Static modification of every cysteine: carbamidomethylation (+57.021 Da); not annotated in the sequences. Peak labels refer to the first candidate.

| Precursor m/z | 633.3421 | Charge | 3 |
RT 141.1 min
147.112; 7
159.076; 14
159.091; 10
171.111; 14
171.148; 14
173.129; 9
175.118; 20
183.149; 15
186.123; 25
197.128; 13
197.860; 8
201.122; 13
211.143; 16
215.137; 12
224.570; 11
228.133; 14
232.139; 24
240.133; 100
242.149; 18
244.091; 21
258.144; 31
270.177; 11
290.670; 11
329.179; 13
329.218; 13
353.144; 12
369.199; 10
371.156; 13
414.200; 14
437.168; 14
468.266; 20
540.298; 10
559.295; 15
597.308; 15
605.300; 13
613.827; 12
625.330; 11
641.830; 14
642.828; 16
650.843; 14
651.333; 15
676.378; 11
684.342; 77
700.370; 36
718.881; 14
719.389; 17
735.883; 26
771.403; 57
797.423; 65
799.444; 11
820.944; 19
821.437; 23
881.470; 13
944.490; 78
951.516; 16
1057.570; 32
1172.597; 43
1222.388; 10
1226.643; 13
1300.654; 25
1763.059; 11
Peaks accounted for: y1 = 175.118, y2 = 232.139, y3 = 369.199, y4 = 468.266, y5 = 597.308, y6 = 684.342, y7 = 797.423, y8 = 944.490, y9 = 1057.570, y10 = 1172.597, y11 = 1300.654, y11²⁺ = 650.843, y12²⁺ = 700.370, y13²⁺ = 735.883, y14²⁺ = 771.403, y15²⁺ = 820.944, b2 = 159.076, b3 = 258.144, y11-H2O²⁺ = 641.830, b3-H2O = 240.133, internal-VA = 171.111, internal-TV-CO = 173.129, internal-TV = 201.122, internal-VQ = 228.133, internal-VAA = 242.149, internal-QD = 244.091, internal-AVQD = 414.200
Suggested sequence: GTVVAAVQDLFISEVHGR (confidence 99%)
Precursor error: -0.7 ppm
Bonds covered: 16 of 17
Observed mass: 1897.004 Da
Residues the ladder does not order: G1-T2

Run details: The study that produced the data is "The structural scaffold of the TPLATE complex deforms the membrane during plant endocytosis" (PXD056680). In terms of species, the sample is from Arabidopsis thaliana. The sample was digested using trypsin.